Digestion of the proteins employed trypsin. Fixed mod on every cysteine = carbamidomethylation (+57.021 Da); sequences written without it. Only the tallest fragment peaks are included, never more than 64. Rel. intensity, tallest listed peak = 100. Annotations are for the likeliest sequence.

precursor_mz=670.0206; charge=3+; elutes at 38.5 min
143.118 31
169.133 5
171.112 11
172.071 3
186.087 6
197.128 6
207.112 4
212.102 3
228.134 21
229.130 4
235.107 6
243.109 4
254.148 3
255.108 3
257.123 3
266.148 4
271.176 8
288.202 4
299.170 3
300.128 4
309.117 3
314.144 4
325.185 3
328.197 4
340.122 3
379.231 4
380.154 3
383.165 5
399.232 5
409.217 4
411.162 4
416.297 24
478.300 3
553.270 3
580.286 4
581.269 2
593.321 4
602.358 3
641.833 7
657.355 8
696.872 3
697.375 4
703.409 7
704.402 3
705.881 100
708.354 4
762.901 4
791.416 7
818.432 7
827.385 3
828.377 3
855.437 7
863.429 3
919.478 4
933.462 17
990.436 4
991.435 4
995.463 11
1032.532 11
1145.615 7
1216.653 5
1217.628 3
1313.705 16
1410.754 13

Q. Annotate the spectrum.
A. 416.297 = y3 +IRK, 602.358 = y5 +AD, 703.409 = y6 +T, 818.432 = y7 +D, 933.462 = y8 +D, 1032.532 = y9 +V, 1145.615 = y10 +L, 1216.653 = y11 +A, 1313.705 = y12 +P, 657.355 = y12++, 1410.754 = y13 +P, 705.881 = y13++, 762.901 = y14++ +N, 791.416 = y15++ +G, 855.437 = y17++ +GA, 919.478 = y19++ +GA, 171.112 = b2 +GI, 228.134 = b3 +G, 299.170 = b4 +A, 863.429 = b11, 696.872 = y13-H2O++, 697.375 = y13-NH3++, 409.217 = b6-H2O, 580.286 = b8-H2O, 581.269 = b8-NH3, 143.118 = a2, 271.176 = a4, 172.071 = int(GN), 186.087 = int(GAG), 212.102 = int(NP), 243.109 = int(AGN), 257.123 = int(GAGA), 266.148 = int(PPA), 300.128 = int(GAGN), 379.231 = int(PPAL), 478.300 = int(PPALV)

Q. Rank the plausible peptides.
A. GIGAGAGNPPALVDDTADIRK
Estimated probability: 0.99

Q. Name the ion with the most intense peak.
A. m/z 705.881 = y13++; the last 13 residues (PPALVDDTADIRK), charge 2+.

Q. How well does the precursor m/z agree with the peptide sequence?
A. Against the calculated m/z of 670.0201, the error is +0.7 ppm.

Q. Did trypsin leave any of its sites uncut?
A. Yes, 1: after R20.

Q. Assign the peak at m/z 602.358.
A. For m/z 602.358, the assignment is y5: the last 5 residues (ADIRK), charge 1+.